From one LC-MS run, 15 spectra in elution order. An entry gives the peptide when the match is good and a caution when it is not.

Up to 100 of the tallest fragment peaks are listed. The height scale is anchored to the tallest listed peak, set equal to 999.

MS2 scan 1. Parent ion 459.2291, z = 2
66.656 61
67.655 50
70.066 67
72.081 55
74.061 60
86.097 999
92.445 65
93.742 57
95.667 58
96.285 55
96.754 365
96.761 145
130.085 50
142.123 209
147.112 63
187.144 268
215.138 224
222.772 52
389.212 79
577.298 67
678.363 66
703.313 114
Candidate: LTGPC[Carbamidomethyl]GGQK
Reliability: 90%
Elemental formula: C37H64N12O13S; Calculated monoisotopic mass: 916.4437 Da; Protein match: Copper acquisition factor BIM1-like domain-containing protein (TRIADDRAFT_64148, B3S475); Position in protein: 46-54
Peak annotations: 147.11 is y1, 389.21 is y4, 703.31 is y7, 215.14 is b2, 130.09 is y1-17, 187.14 is a2, 70.07 is immonium P, 74.06 is immonium T, 86.10 is immonium L/I

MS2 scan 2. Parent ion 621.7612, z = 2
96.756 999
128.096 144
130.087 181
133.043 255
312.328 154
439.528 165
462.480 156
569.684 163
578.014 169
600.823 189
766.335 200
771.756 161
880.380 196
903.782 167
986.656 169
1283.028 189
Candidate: TTC[Carbamidomethyl]NFNTNDR
Reliability: 60%
Peak annotations: 766.34 is y6, 880.38 is y7, 133.04 is immonium C(cam)

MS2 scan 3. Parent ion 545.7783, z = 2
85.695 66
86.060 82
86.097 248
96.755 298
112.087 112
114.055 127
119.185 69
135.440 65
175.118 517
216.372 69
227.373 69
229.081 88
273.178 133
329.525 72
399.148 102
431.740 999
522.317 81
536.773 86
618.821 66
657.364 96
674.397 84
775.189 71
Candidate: [Acetyl]-ADSTETLRR
Reliability: 99%
Elemental formula: C43H75N15O18; Calculated monoisotopic mass: 1089.5415 Da
Peak annotations: 175.12 is y1, 273.18 is y4^2+, 674.40 is y5, 431.74 is y7^2+, 114.06 is b1, 229.08 is b2, 657.36 is y5-17, 399.15 is b4-18, 86.06 is a1, 536.77 is precursor-18^2+, 86.10 is immonium L/I, 112.09 is immonium R-17

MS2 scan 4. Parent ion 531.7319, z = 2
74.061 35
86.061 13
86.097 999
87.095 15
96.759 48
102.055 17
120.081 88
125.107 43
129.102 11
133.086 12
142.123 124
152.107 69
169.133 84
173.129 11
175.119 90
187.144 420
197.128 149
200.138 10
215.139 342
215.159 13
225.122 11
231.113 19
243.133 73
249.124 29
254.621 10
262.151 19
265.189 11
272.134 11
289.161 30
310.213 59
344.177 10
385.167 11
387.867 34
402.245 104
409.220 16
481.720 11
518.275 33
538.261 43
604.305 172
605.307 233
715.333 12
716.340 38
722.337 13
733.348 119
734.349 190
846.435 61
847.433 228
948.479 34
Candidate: EFTM[Oxidation]EFSR
Reliability: 90%
Elemental formula: C46H67N11O16S; Calculated monoisotopic mass: 1061.4488 Da; Protein match: Calcium-transporting ATPase (TRIADDRAFT_28963, B3S4L8); Position in protein: 483-490
Peak annotations: 175.12 is y1, 262.15 is y2, 409.22 is y3, 538.26 is y4, 385.17 is y6-17^2+, 102.06 is a1, 249.12 is a2, 74.06 is immonium T, 120.08 is immonium F

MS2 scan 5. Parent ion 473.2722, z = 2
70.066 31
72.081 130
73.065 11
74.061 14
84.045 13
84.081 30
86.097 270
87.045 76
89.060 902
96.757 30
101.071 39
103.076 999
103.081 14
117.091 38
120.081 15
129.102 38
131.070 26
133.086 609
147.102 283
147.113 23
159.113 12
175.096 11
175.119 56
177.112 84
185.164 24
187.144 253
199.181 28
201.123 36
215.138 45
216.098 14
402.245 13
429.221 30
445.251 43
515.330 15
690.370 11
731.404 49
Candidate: TLSEIVQR
Reliability: 98%
Elemental formula: C40H72N12O14; Calculated monoisotopic mass: 944.5291 Da; Protein match: PCI domain-containing protein (TRIADDRAFT_59787, B3S6F5); Position in protein: 26-33
Peak annotations: 175.12 is y1, 402.25 is y3, 515.33 is y4, 731.40 is y6, 215.14 is b2, 74.06 is a1, 187.14 is a2, 72.08 is immonium V, 84.05 is immonium E-18, 86.10 is immonium L/I, 101.07 is immonium Q

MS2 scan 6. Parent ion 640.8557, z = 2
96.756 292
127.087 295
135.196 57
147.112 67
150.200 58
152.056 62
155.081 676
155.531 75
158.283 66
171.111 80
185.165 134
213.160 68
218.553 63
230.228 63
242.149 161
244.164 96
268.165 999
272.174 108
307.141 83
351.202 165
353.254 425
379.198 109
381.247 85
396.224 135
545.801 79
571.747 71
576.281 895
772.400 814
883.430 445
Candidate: GPLIQPVPATC[Carbamidomethyl]K
Reliability: 99%
Elemental formula: C57H97N15O16S; Calculated monoisotopic mass: 1279.6958 Da; Protein match: MAM domain-containing protein (TRIADDRAFT_64188, B3S5U0); Position in protein: 2371-2382
Peak annotations: 147.11 is y1, 307.14 is y2, 576.28 is y5, 772.40 is y7, 155.08 is b2, 268.17 is b3, 381.25 is b4, 883.43 is y8-17, 127.09 is a2, 353.25 is a4, 242.15 is int. IQ

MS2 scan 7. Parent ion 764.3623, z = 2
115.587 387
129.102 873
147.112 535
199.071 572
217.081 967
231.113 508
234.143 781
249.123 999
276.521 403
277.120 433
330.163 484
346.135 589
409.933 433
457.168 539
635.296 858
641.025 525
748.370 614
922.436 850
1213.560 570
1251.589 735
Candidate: EFSEISSLESNASK
Reliability: 90%
Elemental formula: C64H102N16O27; Calculated monoisotopic mass: 1526.7100 Da; Protein match: AP-3 complex subunit beta (TRIADDRAFT_30877, B3S805); Position in protein: 856-869
Peak annotations: 147.11 is y1, 234.14 is y2, 635.30 is y6, 748.37 is y7, 922.44 is y9, 1251.59 is y12, 277.12 is b2, 129.10 is y1-18, 346.14 is b3-18, 249.12 is a2, 199.07 is int. SE-18, 217.08 is int. SE, 330.16 is int. SEI

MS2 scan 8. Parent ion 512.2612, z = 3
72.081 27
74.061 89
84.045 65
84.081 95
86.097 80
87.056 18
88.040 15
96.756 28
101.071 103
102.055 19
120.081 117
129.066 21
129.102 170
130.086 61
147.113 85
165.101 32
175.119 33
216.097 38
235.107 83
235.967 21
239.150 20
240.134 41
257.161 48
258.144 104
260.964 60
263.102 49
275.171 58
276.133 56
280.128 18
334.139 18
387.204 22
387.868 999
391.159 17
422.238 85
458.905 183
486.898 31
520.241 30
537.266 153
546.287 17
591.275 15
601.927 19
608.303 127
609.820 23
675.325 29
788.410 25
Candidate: TNTSNTKLEELER
Reliability: 90%
Elemental formula: C62H107N19O26; Calculated monoisotopic mass: 1533.7635 Da; Protein match: Tropomyosin (TRIADDRAFT_60383, B3S827); Position in protein: 92-104
Peak annotations: 175.12 is y1, 546.29 is y4, 675.33 is y5, 788.41 is y6, 609.82 is y10^2+, 216.10 is b2, 74.06 is a1, 84.05 is immonium E-18, 84.08 is immonium K-17, 86.10 is immonium L/I, 87.06 is immonium N, 102.06 is immonium E

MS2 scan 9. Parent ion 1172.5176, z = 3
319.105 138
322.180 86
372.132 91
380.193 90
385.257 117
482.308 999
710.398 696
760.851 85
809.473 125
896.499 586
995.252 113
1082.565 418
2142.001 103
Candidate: SAC[Carbamidomethyl]LADSDGDGLSNGEELGDPNC[Carbamidomethyl]VWSVGGNPPIR
Reliability: 60%
Peak annotations: 385.26 is y3, 482.31 is y4, 710.40 is y7, 809.47 is y8, 896.50 is y9, 1082.57 is y10, 319.11 is b3, 372.13 is int. PNC[Carbamidomethyl]

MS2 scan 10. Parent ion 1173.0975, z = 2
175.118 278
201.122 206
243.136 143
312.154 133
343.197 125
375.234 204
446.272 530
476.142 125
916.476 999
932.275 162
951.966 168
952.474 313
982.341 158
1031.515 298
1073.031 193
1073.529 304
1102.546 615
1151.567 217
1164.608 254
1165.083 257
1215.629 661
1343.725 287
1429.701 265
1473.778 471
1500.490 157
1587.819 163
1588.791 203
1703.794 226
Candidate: TVLESLDDEKLADNEQVASLR
Reliability: 99%
Elemental formula: C98H165N27O39; Calculated monoisotopic mass: 2344.1758 Da; Protein match: MAGUK p55 subfamily member 2 (TRIADDRAFT_63748, B3RRY4); Position in protein: 35-55
Peak annotations: 175.12 is y1, 375.23 is y3, 446.27 is y4, 916.48 is y8, 1031.52 is y9, 1102.55 is y10, 1215.63 is y11, 1343.73 is y12, 951.97 is y17^2+, 1073.03 is y19^2+, 201.12 is b2, 1429.70 is b13, 952.47 is y17^2+ isotope, 1073.53 is y19^2+ isotope

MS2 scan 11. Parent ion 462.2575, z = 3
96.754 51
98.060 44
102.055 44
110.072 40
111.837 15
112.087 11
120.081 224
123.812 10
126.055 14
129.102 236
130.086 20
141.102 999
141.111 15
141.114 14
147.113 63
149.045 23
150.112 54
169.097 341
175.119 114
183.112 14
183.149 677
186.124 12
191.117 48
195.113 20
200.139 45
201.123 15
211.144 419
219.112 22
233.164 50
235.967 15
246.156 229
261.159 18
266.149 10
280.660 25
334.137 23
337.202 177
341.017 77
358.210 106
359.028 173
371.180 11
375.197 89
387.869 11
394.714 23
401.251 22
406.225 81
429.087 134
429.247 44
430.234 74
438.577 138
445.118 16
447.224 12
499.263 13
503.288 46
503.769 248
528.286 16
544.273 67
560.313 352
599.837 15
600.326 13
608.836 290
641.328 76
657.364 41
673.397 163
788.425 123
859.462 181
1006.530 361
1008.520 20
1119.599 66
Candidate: APPLFADLGKEAR
Reliability: 99%
Elemental formula: C63H101N17O18; Calculated monoisotopic mass: 1383.7510 Da; Protein match: Voltage-dependent anion-selective channel protein 2 (TRIADDRAFT_38158, B3S657); Position in protein: 2-14
Peak annotations: 175.12 is y1, 246.16 is y2, 375.20 is y3, 503.29 is y4, 560.31 is y5, 280.66 is y5^2+, 673.40 is y6, 337.20 is y6^2+, 788.43 is y7, 394.71 is y7^2+, 859.46 is y8, 430.23 is y8^2+, 1006.53 is y9, 503.77 is y9^2+, 608.84 is y11^2+, 406.23 is y11^3+, 657.36 is y12^2+, 438.58 is y12^3+, 169.10 is b2, 266.15 is b3, 599.84 is y11-18^2+, 600.33 is y11-17^2+, 141.10 is a2, 183.15 is int. PL-28, 186.12 is int. GK, 191.12 is int. FA-28, 195.11 is int. PP, 211.14 is int. PL, 219.11 is int. FA, 233.16 is int. LF-28, 261.16 is int. LF, 334.14 is int. FAD, 358.21 is int. PLF, 429.25 is int. PLFA, 447.22 is int. LFAD, 544.27 is int. PLFAD, 641.33 is int. PPLFAD, 102.06 is immonium E, 112.09 is immonium R-17, 120.08 is immonium F

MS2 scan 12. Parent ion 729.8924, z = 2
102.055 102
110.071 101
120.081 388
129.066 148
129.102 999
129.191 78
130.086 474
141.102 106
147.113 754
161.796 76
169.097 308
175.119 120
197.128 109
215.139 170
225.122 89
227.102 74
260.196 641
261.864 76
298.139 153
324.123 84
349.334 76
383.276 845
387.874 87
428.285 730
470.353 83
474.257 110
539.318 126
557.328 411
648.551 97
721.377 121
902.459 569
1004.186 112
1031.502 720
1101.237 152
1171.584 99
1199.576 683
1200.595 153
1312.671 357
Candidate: RIIPC[Carbamidomethyl]FDEPALK
Reliability: 90%
Elemental formula: C66H107N17O18S; Calculated monoisotopic mass: 1457.7701 Da; Protein match: Aminopeptidase (TRIADDRAFT_63531, B3RHX6); Position in protein: 260-271
Peak annotations: 147.11 is y1, 260.20 is y2, 428.29 is y4, 557.33 is y5, 383.28 is b3, 902.46 is b7, 1031.50 is b8, 1199.58 is b10, 1312.67 is b11, 129.10 is y1-18, 130.09 is y1-17, 539.32 is y5-18, 1171.58 is y10-18, 721.38 is precursor-17^2+, 141.10 is int. PA-28, 169.10 is int. PA, 227.10 is int. EP, 298.14 is int. EPA, 102.06 is immonium E, 120.08 is immonium F

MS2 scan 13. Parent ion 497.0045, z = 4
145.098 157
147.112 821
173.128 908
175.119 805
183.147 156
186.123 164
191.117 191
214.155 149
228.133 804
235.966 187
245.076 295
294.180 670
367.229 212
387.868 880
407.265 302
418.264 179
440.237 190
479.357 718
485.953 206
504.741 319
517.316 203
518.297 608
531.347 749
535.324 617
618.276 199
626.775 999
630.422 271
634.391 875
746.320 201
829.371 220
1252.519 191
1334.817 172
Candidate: VGKDHELNDEDVVQIFK
Reliability: 90%
Elemental formula: C87H137N23O30; Calculated monoisotopic mass: 1983.9902 Da; Protein match: OBG-type G domain-containing protein (TRIADDRAFT_38057, B3S4A9); Position in protein: 348-364
Peak annotations: 147.11 is y1, 294.18 is y2, 407.27 is y3, 535.32 is y4, 634.39 is y5, 367.23 is y6^2+, 504.74 is b9^2+, 626.78 is b11^2+, 517.32 is y4-18, 518.30 is y4-17, 186.12 is int. GK, 228.13 is int. LN, 245.08 is int. DE

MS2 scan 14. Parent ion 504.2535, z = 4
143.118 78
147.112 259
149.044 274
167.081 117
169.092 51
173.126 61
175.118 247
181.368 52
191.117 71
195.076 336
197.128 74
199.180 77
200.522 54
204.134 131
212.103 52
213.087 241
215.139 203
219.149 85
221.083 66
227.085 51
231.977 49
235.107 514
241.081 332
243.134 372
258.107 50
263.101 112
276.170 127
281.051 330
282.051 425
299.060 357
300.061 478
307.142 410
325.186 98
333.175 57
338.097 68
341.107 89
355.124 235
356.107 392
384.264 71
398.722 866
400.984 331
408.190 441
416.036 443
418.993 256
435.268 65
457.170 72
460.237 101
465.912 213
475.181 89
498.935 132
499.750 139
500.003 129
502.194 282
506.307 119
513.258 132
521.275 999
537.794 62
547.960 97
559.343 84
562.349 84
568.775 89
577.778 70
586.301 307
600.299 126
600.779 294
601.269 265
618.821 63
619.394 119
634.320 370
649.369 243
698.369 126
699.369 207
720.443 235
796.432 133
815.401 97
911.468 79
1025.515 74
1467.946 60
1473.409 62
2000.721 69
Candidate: QEDFVKLENDFKLTC[Carbamidomethyl]K
Reliability: 99%
Elemental formula: C89H140N22O29S; Calculated monoisotopic mass: 2012.9877 Da; Protein match: glutamate carboxypeptidase II (TRIADDRAFT_64334, B3SAI0); Position in protein: 112-127
Peak annotations: 147.11 is y1, 307.14 is y2, 408.19 is y3, 521.28 is y4, 649.37 is y5, 325.19 is y5^2+, 796.43 is y6, 398.72 is y6^2+, 911.47 is y7, 1025.52 is y8, 513.26 is y8^2+, 577.78 is y9^2+, 634.32 is y10^2+, 698.37 is y11^2+, 465.91 is y11^3+, 498.94 is y12^3+, 547.96 is y13^3+, 586.30 is y14^3+, 258.11 is b2, 568.78 is y9-18^2+, 241.08 is b2-17, 355.12 is b3-18, 356.11 is b3-17, 502.19 is b4-18, 601.27 is b5-18, 600.78 is b10-18^2+, 499.75 is precursor-18^4+, 500.00 is precursor-17^4+, 197.13 is int. LT-18, 215.14 is int. LT, 235.11 is int. DF-28, 243.13 is int. LE, 263.10 is int. DF, 276.17 is int. FK

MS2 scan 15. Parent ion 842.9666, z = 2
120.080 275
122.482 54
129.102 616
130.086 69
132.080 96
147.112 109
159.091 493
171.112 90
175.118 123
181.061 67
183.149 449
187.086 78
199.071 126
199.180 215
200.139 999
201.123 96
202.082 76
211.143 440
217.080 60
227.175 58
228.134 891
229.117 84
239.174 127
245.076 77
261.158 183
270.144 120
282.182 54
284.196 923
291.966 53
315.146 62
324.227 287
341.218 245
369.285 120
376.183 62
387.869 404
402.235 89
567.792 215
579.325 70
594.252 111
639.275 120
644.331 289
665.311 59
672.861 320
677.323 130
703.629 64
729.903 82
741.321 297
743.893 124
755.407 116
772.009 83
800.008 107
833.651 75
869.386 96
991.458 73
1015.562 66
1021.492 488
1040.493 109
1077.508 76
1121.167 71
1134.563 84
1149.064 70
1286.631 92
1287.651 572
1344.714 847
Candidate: NILPILPSEEFKER
Reliability: 90%
Elemental formula: C77H125N19O23; Calculated monoisotopic mass: 1683.9196 Da; Protein match: Glutamate dehydrogenase (TRIADDRAFT_36699, B3SB32); Position in protein: 435-448
Peak annotations: 175.12 is y1, 579.33 is y4, 1021.49 is y8, 567.79 is y9^2+, 1344.71 is y11, 672.86 is y11^2+, 228.13 is b2, 341.22 is b3, 200.14 is a2, 324.23 is int. ILP, 120.08 is immonium F

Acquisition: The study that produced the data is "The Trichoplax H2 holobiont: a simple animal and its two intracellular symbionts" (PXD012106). Organism of origin: Trichoplax sp. H2. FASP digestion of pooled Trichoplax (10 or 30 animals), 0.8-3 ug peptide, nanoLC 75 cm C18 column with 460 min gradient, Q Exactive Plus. Sample conditions: material: whole animals. The digest was prepared with trypsin. Fragmentation: HCD.